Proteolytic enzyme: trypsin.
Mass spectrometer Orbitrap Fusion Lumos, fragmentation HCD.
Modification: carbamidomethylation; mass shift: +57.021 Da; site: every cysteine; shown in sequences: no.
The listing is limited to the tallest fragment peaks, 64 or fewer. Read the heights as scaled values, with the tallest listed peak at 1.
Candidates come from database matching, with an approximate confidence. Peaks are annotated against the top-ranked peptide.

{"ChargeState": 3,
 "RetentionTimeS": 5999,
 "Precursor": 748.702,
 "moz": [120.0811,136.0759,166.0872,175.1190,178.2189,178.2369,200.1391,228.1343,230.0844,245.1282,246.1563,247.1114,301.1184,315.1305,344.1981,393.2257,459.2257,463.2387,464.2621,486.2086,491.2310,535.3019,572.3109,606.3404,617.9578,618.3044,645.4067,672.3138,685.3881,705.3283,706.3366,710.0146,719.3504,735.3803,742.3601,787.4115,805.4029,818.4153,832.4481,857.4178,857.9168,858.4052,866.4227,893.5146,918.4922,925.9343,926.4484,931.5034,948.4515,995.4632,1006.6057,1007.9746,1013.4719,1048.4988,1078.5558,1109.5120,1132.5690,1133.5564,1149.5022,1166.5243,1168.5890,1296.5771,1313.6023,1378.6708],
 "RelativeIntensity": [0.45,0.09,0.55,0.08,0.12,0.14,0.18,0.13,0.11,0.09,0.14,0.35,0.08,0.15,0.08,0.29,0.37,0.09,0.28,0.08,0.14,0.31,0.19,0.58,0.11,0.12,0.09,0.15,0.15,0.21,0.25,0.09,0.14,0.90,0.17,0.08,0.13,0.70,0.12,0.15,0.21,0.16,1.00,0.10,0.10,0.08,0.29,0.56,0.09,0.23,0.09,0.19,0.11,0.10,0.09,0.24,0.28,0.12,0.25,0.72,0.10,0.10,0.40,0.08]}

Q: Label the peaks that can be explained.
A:
175.1190	y1 +R
246.1563	y2 +A
393.2257	y3 +F
464.2621	y4 +A
535.3019	y5 +A
606.3404	y6 +A
735.3803	y7 +E
866.4227	y8 +M
995.4632	y9 +E
1109.5120	y10 +N
1166.5243	y11 +G
1313.6023	y12 +F
247.1114	b2 +VM(+15.99)
491.2310	b4 +PF
705.3283	b6 +VD
818.4153	b7 +I
931.5034	b8 +L
1078.5558	b9 +F
1378.6708	b12 +GNE
1149.5022	y11-NH3
1296.5771	y12-NH3
463.2387	a4
245.1282	internal PF
344.1981	internal PFV
459.2257	internal PFVD
572.3109	internal PFVDI
685.3881	internal PFVDIL
120.0811	immonium F

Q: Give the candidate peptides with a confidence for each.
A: VM(+15.99)PFVDILFGNEMEAAAFAR (confidence 0.99)

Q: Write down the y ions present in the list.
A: y1, y2, y3, y4, y5, y6, y7, y8, y9, y10, y11 and y12.